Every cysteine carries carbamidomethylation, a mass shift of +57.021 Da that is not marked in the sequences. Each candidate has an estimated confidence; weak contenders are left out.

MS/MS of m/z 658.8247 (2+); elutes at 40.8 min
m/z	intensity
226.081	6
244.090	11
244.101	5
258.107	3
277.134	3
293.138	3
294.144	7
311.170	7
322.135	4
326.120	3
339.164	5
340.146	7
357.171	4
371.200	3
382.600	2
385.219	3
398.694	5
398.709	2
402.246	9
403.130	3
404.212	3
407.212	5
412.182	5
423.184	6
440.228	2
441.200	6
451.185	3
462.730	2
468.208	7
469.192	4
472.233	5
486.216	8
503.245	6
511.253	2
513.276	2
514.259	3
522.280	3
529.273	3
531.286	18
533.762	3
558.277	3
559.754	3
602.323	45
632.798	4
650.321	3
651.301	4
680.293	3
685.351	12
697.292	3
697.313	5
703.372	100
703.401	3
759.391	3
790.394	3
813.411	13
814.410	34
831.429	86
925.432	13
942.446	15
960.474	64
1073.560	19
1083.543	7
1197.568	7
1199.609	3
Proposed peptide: ENLEQTAENLR, near certain, 99%
PTMs: none
Molecular formula: C53H89N17O22
Monoisotopic mass: 1315.6368 Da
Mass error: -1.5 ppm
Explained intensity: 77%
Neutral mass: 1315.635 Da
Fragment annotation: 402.246 y3, 531.286 y4, 602.323 y5, 703.372 y6, 831.429 y7, 960.474 y8, 1073.560 y9, 244.090 b2, 357.171 b3, 486.216 b4, 385.219 y3-NH3, 513.276 y4-H2O, 514.259 y4-NH3, 685.351 y6-H2O, 813.411 y7-H2O, 814.410 y7-NH3, 407.212 y7-H2O²⁺, 942.446 y8-H2O, 472.233 y8-NH3²⁺, 226.081 b2-H2O, 339.164 b3-H2O, 340.146 b3-NH3, 468.208 b4-H2O, 469.192 b4-NH3, 697.313 b6-H2O, 650.321 precursor-NH3²⁺, 258.107 internal-EQ

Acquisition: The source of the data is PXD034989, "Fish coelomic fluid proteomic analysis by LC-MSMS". Cleavage enzyme: trypsin. MS/MS acquired on timsTOF Pro.